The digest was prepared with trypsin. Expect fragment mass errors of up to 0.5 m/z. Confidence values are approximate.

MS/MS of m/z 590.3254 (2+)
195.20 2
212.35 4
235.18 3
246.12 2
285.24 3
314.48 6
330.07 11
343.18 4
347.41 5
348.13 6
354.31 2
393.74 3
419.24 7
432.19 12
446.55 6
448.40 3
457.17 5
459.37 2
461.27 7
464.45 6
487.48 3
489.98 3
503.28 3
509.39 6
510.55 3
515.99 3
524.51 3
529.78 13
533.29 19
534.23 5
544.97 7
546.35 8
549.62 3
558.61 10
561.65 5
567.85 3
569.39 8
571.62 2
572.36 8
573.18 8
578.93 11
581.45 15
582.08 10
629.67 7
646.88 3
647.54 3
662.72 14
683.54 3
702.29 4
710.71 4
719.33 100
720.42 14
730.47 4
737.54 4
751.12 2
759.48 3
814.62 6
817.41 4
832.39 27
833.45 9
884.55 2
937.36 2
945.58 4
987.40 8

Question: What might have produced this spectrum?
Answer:
* FSILGETSVAR (prob. 0.99)

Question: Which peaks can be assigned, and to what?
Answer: 719.33 is y7, 832.39 is y8, 533.29 is y5, 581.45 is p-H2O++, 720.42 is y7 13C, 432.19 is y4, 330.07 is b3-H2O, 582.08 is p-NH3++, 833.45 is y8 13C, 987.40 is b10-H2O, 461.27 is b4, 348.13 is b3, 534.23 is y5 13C, 945.58 is y9, 702.29 is y7-NH3, 817.41 is b8-H2O, 235.18 is b2, 246.12 is y2

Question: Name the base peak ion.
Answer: The m/z 719.33 peak is y7, meaning the last 7 residues (GETSVAR), charge 1+.

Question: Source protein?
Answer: Glyoxal oxidase (M408DRAFT_28617, A0A0C3ATH2), residues 1139 to 1149.

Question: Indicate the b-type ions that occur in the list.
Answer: b2, b3 and b4.

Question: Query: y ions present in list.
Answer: y2, y4, y5, y7, y8 and y9.